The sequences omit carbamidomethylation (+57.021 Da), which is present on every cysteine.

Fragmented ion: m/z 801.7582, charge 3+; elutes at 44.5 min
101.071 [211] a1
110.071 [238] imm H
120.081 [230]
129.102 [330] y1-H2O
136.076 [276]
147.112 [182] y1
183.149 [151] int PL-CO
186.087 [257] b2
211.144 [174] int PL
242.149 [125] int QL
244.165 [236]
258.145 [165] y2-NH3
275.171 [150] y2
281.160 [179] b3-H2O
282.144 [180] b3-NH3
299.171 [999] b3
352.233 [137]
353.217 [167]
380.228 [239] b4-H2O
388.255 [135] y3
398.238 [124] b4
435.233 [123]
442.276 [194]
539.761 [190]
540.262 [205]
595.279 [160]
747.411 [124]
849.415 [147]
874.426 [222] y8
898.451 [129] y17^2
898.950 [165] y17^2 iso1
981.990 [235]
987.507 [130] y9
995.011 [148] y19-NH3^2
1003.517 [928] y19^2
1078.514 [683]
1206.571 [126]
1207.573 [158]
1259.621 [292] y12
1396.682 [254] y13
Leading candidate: QGLVPLVNSVHGSQLGNAEDLQK
Conf.: 99%
Close rivals: nothing close
Mods: none
Formula: C103H171N31O35
Calculated mass: 2402.2554 Da
Mass error: -1.1 ppm
Share of listed intensity explained: 64%
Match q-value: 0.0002

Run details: Digestion enzyme: trypsin. The peptides were measured on Q Exactive HF-X.